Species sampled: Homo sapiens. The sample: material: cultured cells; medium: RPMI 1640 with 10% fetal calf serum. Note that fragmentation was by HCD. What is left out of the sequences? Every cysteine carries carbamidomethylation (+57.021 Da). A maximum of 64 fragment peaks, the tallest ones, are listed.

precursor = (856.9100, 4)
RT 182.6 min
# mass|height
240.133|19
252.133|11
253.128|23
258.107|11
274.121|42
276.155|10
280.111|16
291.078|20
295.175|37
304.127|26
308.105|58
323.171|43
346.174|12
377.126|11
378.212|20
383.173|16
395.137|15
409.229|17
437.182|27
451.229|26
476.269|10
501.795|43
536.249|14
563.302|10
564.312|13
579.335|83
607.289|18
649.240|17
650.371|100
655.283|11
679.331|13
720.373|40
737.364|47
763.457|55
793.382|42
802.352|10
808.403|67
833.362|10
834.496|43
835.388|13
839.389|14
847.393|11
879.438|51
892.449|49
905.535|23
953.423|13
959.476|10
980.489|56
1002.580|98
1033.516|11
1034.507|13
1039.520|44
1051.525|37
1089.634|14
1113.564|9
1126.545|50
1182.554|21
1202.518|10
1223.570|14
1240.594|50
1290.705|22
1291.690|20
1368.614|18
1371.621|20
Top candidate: FCSFDGANENVWHVLEVESNSPAALAGLRPH with an M+1 precursor (confidence 0.85)
Modified residues: only the fixed ones; Calculated monoisotopic mass: 3422.6102 Da; Intensity explained: 39%; Backbone bonds with an ion: 13 of 30; Measured neutral mass: 3423.611 Da (M+1 peak)
Assigned peaks:
240.133 internal PAA
253.128 y2
280.111 a2
308.105 b2
377.126 b3-H2O
395.137 b3
409.229 y3
501.795 y10^2
579.335 y5
650.371 y6
763.457 y7
834.496 y8
905.535 y9
953.423 b16^2
1002.580 y10
1039.520 y29^3
1089.634 y11
1202.518 b21-H2O^2
1290.705 y13